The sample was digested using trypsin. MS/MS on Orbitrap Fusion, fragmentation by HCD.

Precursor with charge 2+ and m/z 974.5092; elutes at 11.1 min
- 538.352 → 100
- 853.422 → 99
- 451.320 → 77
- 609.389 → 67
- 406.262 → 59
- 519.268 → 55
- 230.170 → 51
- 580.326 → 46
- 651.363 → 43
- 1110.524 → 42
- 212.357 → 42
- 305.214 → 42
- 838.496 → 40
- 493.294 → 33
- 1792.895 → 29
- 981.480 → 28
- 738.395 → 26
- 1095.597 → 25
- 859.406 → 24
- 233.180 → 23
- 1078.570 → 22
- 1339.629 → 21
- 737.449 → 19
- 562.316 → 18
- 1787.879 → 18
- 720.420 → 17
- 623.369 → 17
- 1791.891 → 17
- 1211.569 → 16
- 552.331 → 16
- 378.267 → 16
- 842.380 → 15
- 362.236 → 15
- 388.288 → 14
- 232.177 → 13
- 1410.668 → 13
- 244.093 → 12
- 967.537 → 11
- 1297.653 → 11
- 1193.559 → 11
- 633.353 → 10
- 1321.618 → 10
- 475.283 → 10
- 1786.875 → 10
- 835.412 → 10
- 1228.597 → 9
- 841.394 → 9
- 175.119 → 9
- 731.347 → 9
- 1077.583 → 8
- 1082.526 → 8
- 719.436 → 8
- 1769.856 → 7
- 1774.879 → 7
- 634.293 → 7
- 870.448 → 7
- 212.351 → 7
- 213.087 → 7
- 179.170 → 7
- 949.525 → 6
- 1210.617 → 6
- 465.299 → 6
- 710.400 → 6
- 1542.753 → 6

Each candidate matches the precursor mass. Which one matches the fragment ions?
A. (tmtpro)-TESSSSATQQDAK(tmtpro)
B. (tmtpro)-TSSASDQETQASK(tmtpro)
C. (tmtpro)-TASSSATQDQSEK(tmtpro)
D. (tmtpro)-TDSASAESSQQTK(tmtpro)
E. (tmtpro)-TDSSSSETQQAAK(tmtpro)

Answer: B ((tmtpro)-TSSASDQETQASK(tmtpro)). Compare the matched b and y ions: 3 for A, 21 for B, 7 for C, 3 for D and 3 for E.

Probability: 99%
Labelled peaks: int(DQ) 244.093, cleaved tag 305.214, a(1) 378.267, b(1) 406.262, y(1) 451.320, a(2) 465.299, b(2)-18 475.283, b(2) 493.294, y(2) 538.352, a(3) 552.331, b(3)-18 562.316, b(3) 580.326, y(3) 609.389, a(4) 623.369, b(4)-18 633.353, b(4) 651.363, a(5) 710.400, y(4)-18 719.436, y(4)-17 720.420, y(4) 737.449, b(5) 738.395, b(6)-18 835.412, y(5) 838.496, b(6) 853.422, y(6)-18 949.525, y(6) 967.537, b(7) 981.480, y(7)-18 1077.583, y(7)-17 1078.570, a(8) 1082.526, y(7) 1095.597, b(8) 1110.524, b(9)-18 1193.559, y(8) 1210.617, b(9) 1211.569, y(9) 1297.653, b(10)-18 1321.618, b(10) 1339.629, b(11) 1410.668, y(12) 1542.753